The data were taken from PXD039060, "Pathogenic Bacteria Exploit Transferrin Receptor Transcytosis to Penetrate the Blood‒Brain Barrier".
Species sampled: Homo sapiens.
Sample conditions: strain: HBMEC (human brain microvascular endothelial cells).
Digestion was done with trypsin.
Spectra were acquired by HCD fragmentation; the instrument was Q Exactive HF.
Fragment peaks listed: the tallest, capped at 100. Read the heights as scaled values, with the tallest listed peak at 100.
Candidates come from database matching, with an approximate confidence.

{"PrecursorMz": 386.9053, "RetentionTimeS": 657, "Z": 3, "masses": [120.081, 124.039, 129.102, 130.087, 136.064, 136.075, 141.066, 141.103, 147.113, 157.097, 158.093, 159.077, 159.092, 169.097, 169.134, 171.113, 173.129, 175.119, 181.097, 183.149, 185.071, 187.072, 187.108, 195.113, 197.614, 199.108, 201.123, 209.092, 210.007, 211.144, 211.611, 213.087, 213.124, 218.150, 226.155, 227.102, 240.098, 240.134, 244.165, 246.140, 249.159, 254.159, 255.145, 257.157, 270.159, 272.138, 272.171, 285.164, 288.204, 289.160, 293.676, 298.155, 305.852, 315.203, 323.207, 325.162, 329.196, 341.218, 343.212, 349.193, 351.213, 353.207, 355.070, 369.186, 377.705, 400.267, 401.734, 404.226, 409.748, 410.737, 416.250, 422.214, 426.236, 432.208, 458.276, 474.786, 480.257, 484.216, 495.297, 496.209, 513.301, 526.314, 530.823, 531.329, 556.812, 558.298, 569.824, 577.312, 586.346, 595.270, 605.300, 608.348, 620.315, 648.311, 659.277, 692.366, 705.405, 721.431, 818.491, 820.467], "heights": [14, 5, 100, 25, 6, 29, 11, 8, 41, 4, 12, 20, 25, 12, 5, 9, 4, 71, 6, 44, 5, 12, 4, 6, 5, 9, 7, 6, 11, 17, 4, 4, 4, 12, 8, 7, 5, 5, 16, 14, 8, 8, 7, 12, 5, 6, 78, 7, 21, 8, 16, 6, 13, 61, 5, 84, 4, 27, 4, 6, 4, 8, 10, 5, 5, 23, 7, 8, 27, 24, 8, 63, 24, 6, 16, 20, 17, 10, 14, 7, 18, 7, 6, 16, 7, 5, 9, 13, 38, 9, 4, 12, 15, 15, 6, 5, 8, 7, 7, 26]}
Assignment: PLKPRPEPPK (99%)
Mass error: +1.7 ppm | Share of listed intensity explained: 32% | Cleavages seen: 6 of 9 | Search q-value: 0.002 | Taxon: Homo sapiens | Order not shown by the fragments: P4-E7
Peaks accounted for: y1-H2O at 129.102, y1-NH3 at 130.087, y1 at 147.113, y3^2 at 171.113, a2 at 183.149, b2 at 211.144, y2-H2O at 226.155, y2 at 244.165, y3-H2O at 323.207, y3 at 341.218, int. PRP at 351.213, y6-H2O^2 at 353.207, y7-H2O^2 at 401.734, b7^2 at 409.748, y7^2 at 410.737, b8^2 at 458.276, y8^2 at 474.786, int. PRPE at 480.257, y9^2 at 531.329, int. PRPEP at 577.312, y6-H2O at 705.405, b7 at 818.491, y7 at 820.467